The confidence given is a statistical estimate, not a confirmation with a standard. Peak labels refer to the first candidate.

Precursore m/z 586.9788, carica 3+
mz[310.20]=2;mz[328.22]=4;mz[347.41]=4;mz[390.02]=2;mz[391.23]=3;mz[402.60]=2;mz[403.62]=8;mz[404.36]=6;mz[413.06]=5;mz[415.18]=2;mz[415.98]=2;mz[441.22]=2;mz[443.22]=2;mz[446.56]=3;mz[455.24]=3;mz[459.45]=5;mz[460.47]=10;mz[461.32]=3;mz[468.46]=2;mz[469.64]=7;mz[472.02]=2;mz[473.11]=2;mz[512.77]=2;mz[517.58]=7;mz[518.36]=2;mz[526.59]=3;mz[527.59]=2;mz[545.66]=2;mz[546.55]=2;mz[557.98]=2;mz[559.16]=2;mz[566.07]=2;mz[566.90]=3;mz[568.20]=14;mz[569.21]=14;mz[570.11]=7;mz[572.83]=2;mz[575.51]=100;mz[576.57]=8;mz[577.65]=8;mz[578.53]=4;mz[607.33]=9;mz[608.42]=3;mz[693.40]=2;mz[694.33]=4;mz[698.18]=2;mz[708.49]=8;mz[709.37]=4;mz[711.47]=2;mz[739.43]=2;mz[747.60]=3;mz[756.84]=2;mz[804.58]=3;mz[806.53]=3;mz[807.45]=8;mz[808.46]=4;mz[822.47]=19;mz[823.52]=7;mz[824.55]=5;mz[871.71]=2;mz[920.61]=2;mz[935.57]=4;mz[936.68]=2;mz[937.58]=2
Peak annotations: 347.41 is y(3) | 607.33 is y(5) | 708.49 is y(6) | 822.47 is y(7) | 935.57 is y(8) | 460.47 is b(9)-18^2 | 568.20 is b(11)-18^2 or b(11)-17^2 | 608.42 is y(5) M+1 | 709.37 is y(6) M+1 | 823.52 is y(7) M+1 | 936.68 is y(8) M+1
Peptide: QGSLHGMLINTPYVTK (99%)
Molecular formula: C78H127N21O23S; Calculated monoisotopic mass: 1757.9134 Da; Mass error: +0.6 ppm; Bond coverage: 5 of 15; Species: Mus musculus; Residues the ladder does not order: Q1-L8, P12-Y13, V14-K16

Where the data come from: Sample source (organism): Mus musculus. Sample details: strain: Neuro2a; material: cells; treatment: biotin; extract: streptavidin pull-down, SDS-PAGE gel slice, in-gel trypsin digest; method: nanoLC C18, LTQ-Orbitrap Velos Pro, data-dependent CID. Protein cleavage by trypsin. Expect fragment mass errors of up to 0.5 m/z.